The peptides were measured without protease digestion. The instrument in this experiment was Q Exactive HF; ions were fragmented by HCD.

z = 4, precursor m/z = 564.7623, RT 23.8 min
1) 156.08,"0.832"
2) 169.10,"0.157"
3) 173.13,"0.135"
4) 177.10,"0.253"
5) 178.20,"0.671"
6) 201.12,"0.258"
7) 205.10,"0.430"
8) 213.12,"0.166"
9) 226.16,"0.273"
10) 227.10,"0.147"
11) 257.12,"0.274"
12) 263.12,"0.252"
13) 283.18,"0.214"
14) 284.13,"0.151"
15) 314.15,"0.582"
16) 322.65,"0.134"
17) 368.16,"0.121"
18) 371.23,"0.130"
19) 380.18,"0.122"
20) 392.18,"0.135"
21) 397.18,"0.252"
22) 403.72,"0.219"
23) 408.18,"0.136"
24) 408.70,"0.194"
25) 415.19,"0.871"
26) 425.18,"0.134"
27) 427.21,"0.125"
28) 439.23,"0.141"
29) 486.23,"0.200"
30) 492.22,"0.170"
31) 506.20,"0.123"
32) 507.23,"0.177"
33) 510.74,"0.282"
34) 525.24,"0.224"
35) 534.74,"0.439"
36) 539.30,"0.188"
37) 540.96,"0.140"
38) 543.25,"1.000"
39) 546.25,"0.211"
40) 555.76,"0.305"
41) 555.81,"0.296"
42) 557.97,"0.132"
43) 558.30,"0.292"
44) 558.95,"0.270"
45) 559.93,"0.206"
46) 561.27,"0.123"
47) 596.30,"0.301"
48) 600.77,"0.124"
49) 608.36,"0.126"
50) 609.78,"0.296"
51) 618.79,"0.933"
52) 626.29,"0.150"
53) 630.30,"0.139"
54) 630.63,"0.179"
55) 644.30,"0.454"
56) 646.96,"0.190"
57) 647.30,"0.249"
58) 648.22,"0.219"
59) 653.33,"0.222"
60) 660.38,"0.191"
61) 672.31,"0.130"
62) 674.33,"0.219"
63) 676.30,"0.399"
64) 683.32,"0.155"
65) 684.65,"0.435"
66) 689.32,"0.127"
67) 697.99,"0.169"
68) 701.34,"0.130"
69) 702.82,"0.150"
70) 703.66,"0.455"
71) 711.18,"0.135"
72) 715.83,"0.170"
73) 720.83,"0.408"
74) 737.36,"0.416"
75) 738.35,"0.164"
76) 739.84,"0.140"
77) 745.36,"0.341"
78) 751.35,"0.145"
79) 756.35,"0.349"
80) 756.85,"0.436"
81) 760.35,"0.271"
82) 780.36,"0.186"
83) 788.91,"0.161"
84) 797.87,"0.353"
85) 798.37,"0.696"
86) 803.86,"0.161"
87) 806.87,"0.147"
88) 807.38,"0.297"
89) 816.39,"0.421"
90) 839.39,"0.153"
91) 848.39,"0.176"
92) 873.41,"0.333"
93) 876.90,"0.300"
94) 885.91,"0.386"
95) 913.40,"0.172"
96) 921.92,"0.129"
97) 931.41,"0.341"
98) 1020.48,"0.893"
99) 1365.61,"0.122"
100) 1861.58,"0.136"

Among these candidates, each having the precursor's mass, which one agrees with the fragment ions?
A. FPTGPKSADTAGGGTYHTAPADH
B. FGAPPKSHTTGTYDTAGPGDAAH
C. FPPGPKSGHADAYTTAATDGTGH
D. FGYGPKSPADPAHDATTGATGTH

D, FGYGPKSPADPAHDATTGATGTH.

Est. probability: 99%
Fragment assignments:
m/z 156.08: y1
m/z 257.12: y2
m/z 314.15: y3
m/z 415.19: y4
m/z 486.23: y5
m/z 543.25: y6
m/z 644.30: y7
m/z 322.65: y7²⁺
m/z 816.39: y9
m/z 408.70: y9²⁺
m/z 931.41: y10
m/z 534.74: y11²⁺
m/z 618.79: y13²⁺
m/z 676.30: y14²⁺
m/z 760.35: y16²⁺
m/z 507.23: y16³⁺
m/z 803.86: y17²⁺
m/z 630.30: y20³⁺
m/z 684.65: y21³⁺
m/z 703.66: y22³⁺
m/z 205.10: b2
m/z 368.16: b3
m/z 425.18: b4
m/z 737.36: b7
m/z 1020.48: b10
m/z 510.74: b10²⁺
m/z 720.83: b14²⁺
m/z 756.35: b15²⁺
m/z 806.87: b16²⁺
m/z 885.91: b18²⁺
m/z 397.18: y4-H2O
m/z 525.24: y6-H2O
m/z 263.12: y6-H2O²⁺
m/z 626.29: y7-H2O
m/z 798.37: y9-H2O
m/z 913.40: y10-H2O
m/z 609.78: y13-H2O²⁺
m/z 702.82: y15-H2O²⁺
m/z 797.87: b16-H2O²⁺
m/z 848.39: b17-H2O²⁺
m/z 876.90: b18-H2O²⁺
m/z 177.10: a2
m/z 169.10: int PA
m/z 226.16: int PK
m/z 283.18: int GPK
m/z 284.13: int PAD
m/z 492.22: int PAHDA
m/z 596.30: int PKSPAD
m/z 630.63: y20³⁺ M+1
m/z 756.85: b15²⁺ M+1